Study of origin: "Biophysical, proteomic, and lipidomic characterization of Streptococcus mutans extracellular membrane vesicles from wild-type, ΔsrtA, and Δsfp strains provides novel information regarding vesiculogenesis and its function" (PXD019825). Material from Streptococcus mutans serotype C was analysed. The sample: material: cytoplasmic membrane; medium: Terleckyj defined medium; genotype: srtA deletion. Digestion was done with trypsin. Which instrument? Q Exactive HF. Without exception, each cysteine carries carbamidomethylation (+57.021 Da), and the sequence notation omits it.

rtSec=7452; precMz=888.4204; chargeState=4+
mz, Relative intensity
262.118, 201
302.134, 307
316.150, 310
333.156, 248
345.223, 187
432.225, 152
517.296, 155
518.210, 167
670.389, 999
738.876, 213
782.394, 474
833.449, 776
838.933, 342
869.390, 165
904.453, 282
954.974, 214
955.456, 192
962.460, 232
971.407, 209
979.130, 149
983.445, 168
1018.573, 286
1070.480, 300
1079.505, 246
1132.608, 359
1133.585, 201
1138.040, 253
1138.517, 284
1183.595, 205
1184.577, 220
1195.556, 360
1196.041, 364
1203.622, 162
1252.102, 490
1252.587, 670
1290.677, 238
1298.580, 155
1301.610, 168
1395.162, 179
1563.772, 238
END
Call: SEVSDVFNAVIDGTDATMLSGESANGKYPVEAVR plus a sodium ion in place of a proton (+21.982 Da), site not determined
Certainty: 90%
Runners-up: n/a
Taxon: Streptococcus mutans
Fragment annotation: 345.22 -> y3 +AVR | 670.39 -> y6 +PVE | 833.45 -> y7 +Y | 1018.57 -> y9 +GK | 1132.61 -> y10 +N | 1290.68 -> y12 +SA | 738.88 -> y14++ +GE | 1563.77 -> y15 +S | 782.39 -> y15++ | 838.93 -> y16++ +L | 904.45 -> y17++ +M | 954.97 -> y18++ +T | 1195.56 -> y23++ | 1252.10 -> y24++ +I | 1301.61 -> y25++ +V | 316.15 -> b3 +SEV | 518.21 -> b5 +SD | 1298.58 -> b12 | 262.12 -> internal-FN | 302.13 -> internal-VSD | 333.16 -> internal-FNA | 432.23 -> internal-VFNA